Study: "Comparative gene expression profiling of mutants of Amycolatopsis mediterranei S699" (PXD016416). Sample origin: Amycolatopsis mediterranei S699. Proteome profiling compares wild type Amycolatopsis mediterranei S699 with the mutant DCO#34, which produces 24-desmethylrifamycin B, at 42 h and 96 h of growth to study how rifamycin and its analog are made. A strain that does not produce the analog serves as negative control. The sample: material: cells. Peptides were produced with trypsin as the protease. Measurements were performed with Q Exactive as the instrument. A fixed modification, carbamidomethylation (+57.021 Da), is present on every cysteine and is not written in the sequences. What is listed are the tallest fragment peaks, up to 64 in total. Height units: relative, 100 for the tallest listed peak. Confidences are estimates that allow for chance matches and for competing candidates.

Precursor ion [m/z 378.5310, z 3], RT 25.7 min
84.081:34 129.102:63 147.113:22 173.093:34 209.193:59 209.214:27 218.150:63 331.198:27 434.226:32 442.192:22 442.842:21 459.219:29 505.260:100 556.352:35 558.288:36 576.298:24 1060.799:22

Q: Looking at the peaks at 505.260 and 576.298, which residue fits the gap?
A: The two peaks differ by 71.038; this matches alanine (A), residue mass 71.037.

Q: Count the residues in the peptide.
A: Its length is 11 residues.

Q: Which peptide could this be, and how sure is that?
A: SKENVAASEAK
Estimated confidence: almost certain

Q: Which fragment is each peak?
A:
- 147.113: y(1)
- 218.150: y(2)
- 434.226: y(4)
- 505.260: y(5)
- 576.298: y(6)
- 173.093: b(3)^2
- 459.219: b(4)
- 558.288: b(5)
- 129.102: y(1)-H2O
- 442.192: b(4)-NH3
- 84.081: Imm-K-NH3

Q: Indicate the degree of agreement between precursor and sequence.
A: Theory gives m/z 378.5314; the error is then -1.1 ppm.

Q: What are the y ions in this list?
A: y1, y2, y4, y5 and y6.

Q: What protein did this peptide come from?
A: Uncharacterized protein (RAM_44040, A0A9R0P6U2), residues 2 to 12.